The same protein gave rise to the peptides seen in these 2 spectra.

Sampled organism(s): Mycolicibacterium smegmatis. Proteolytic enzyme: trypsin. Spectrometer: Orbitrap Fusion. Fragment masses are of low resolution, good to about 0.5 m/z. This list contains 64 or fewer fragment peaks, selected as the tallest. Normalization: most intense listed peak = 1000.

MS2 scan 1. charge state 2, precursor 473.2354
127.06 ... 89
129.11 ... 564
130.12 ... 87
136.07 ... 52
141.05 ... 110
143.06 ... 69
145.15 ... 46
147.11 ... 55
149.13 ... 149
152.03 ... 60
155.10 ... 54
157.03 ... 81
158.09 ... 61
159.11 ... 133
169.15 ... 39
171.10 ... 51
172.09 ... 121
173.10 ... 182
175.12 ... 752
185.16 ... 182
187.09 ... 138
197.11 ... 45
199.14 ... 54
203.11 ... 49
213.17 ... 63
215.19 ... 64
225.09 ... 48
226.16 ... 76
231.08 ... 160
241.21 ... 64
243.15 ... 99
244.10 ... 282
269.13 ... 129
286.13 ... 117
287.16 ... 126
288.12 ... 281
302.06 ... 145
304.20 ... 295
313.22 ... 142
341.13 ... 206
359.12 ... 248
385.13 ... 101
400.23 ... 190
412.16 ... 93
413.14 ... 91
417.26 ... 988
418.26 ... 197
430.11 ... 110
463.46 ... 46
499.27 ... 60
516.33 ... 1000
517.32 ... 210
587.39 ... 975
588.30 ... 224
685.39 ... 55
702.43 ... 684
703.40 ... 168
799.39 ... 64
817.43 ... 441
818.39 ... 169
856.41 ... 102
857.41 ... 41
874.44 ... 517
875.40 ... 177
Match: AGDDAVLER (prob. 99%)
Ions assigned: {"y1": 175.12, "y2": 304.20, "y3": 417.26, "y4": 516.33, "y5": 587.39, "y6": 702.43, "y7": 817.43, "y8": 874.44, "b2": 129.11, "b3": 244.10, "b4": 359.12, "b5": 430.11, "y1-H2O": 157.03, "y2-H2O": 286.13, "y2-NH3": 287.16, "y4-NH3": 499.27, "y6-NH3": 685.39, "y7-H2O": 799.39, "y8-H2O": 856.41, "b3-H2O": 226.16, "b4-H2O": 341.13, "b5-H2O": 412.16, "y3-NH3 or y7-H2O²⁺": 400.23, "y3+i": 418.26, "y4+i": 517.32, "y5+i": 588.30, "y6+i": 703.40, "y7+i": 818.39, "y8+i": 875.40}

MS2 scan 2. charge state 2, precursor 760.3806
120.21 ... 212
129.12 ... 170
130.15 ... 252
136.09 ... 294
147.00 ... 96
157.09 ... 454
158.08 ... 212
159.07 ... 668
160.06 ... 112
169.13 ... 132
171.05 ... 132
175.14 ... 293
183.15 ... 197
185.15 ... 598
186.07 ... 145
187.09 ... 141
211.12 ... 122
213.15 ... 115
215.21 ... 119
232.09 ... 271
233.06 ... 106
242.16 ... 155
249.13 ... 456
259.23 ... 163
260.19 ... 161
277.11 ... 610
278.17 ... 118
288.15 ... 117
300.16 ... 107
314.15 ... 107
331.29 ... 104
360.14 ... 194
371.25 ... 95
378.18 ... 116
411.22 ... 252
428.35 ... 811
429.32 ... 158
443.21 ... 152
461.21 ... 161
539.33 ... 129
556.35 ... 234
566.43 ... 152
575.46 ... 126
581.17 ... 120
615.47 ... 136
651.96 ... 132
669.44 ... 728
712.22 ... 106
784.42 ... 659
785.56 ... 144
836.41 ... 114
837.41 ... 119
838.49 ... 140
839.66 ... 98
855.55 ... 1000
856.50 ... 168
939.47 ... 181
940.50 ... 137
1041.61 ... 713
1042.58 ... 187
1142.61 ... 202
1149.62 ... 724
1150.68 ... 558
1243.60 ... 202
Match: FETTWADLQPVGR (prob. 99%)
Ions assigned: {"y1": 175.14, "y2": 232.09, "y3": 331.29, "y4": 428.35, "y5": 556.35, "y6": 669.44, "y7": 784.42, "y8": 855.55, "y9": 1041.61, "y10": 1142.61, "y11": 1243.60, "b2": 277.11, "b3": 378.18, "y1-H2O": 157.09, "y3-NH3": 314.15, "y4-NH3": 411.22, "y5-NH3": 539.33, "y8-NH3": 838.49, "b3-H2O": 360.14, "b4-H2O": 461.21, "a2": 249.13, "imm(W)": 159.07, "y4+i": 429.32, "y7+i": 785.56, "y8+i": 856.50, "y9+i": 1042.58}

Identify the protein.
N-carbamoyl-L-amino acid hydrolase (MSMEG_1180, A0QRN4).

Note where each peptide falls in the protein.
FETTWADLQPVGR (8-20), AGDDAVLER (287-295).

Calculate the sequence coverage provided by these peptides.
The protein has 404 residues and they cover 22 of them (5%).